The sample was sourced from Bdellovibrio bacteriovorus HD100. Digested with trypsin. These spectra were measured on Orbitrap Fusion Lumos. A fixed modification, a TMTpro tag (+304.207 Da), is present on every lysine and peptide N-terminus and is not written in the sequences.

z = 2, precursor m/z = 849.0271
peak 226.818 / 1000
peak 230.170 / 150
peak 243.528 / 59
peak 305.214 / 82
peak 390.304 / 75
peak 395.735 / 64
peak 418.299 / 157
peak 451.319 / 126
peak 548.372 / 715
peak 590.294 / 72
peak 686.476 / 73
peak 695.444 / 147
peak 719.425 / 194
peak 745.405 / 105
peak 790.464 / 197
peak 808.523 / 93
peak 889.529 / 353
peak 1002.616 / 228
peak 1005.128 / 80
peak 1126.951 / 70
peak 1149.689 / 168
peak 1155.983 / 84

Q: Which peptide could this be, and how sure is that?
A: IATEAVLFPK
Est. probability: 0.99

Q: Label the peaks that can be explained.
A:
451.319,y1+
548.372,y2+
695.444,y3+
808.523,y4+
418.299,b1+
719.425,b4+
790.464,b5+
889.529,b6+
1002.616,b7+
1149.689,b8+
390.304,a1+
305.214,intact tag

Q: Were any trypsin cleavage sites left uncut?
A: Count: 0.

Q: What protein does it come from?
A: Uncharacterized protein (Bd2781, Q6MJJ6), residues 342 to 351.